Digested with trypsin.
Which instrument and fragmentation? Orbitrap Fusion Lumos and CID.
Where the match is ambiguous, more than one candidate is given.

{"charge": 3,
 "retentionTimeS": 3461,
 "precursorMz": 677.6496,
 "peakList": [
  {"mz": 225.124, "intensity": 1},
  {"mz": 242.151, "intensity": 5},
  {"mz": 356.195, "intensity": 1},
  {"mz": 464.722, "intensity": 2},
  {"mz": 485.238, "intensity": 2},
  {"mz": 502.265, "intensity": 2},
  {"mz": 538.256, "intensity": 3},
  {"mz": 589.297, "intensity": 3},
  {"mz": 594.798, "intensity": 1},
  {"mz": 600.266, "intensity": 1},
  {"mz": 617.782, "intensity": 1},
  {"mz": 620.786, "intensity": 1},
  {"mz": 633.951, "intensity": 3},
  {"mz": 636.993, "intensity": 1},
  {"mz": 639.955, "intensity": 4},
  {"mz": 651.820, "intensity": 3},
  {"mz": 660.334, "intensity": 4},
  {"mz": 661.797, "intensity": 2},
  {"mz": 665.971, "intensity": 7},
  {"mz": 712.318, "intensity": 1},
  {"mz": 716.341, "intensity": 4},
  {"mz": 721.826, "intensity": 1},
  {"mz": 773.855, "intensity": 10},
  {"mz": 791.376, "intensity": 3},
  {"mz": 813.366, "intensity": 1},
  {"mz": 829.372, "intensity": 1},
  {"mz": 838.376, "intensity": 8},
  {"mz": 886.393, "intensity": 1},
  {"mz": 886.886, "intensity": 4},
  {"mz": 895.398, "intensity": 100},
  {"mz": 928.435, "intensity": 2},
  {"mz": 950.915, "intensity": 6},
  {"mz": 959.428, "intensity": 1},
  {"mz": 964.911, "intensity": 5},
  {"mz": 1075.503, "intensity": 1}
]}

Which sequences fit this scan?
LQNEDENIFHMASPTER
Conf.: 0.99

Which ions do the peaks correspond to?
225.124 [b_2-NH3]; 242.151 [b_2]; 356.195 [b_3]; 464.722 [y_8++]; 485.238 [b_4]; 502.265 [y_4]; 538.256 [y_9++]; 589.297 [y_5]; 594.798 [y_10++]; 600.266 [b_5]; 620.786 [b_10++]; 639.955 [y_16+++]; 651.820 [y_11++]; 660.334 [y_6]; 716.341 [y_12++]; 721.826 [b_12++]; 773.855 [y_13++]; 791.376 [y_7]; 829.372 [y_14-H2O++]; 838.376 [y_14++]; 886.393 [y_15-H2O++]; 886.886 [y_15-NH3++]; 895.398 [y_15++]; 928.435 [y_8]; 950.915 [y_16-NH3++]; 959.428 [y_16++]; 1075.503 [y_9]